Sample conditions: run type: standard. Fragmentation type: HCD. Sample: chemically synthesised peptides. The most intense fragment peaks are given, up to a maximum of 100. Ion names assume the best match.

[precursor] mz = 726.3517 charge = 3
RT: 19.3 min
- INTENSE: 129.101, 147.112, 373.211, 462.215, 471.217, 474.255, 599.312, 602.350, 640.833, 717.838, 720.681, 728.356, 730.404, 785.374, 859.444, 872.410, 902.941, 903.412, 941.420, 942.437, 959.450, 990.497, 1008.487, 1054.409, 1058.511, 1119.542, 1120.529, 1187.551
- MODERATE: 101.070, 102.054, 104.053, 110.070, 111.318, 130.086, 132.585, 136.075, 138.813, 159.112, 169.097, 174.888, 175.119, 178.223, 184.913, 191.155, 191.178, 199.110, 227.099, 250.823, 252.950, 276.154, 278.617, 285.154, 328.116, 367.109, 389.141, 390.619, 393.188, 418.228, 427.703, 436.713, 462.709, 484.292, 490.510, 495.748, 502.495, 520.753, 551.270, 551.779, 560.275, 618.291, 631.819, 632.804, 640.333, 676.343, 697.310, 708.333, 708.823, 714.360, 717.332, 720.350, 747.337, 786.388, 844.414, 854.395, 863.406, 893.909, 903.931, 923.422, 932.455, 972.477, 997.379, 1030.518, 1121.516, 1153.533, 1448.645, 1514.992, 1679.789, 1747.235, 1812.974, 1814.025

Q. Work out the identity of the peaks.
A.
147.112  y1 +K
276.154  y2 +E
373.211  y3 +P
474.255  y4 +T
602.350  y5 +K
730.404  y6 +Q
859.444  y7 +E
990.497  y8 +M
495.748  y8 2+
1119.542  y9 +E
560.275  y9 2+
484.292  b4
599.312  b5 +D
728.356  b6 +E
785.374  b7 +G
393.188  b7 2+
872.410  b8 +S
436.713  b8 2+
959.450  b9 +S
1058.511  b10 +V
1187.551  b11 +E
129.101  y1-H2O
130.086  y1-NH3
972.477  y8-H2O
551.270  y9-H2O 2+
854.395  b8-H2O
427.703  b8-H2O 2+
941.420  b9-H2O
471.217  b9-H2O 2+
520.753  b10-H2O 2+
893.909  b16-H2O 2+
942.437  b17-H2O 2+
844.414  a8
1030.518  a10
720.350  precursor-H2O 3+
720.681  precursor-NH3 3+
199.110  TP internal
101.070  imm Q
102.054  imm E
104.053  imm M

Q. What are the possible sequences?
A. {"RVVEDEGSSVEMEQKTPEK": "99%"}

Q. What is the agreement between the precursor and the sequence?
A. Taking 726.3512 as the calculated m/z, the error equals +0.7 ppm.

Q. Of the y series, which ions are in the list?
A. y1, y2, y3, y4, y5, y6, y7, y8 and y9.

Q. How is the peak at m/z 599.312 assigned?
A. The peak at m/z 599.312 is the ion b5, which here means the first 5 residues (RVVED), charge 1+.

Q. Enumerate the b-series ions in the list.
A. b4, b5, b6, b7, b8, b9, b10 and b11.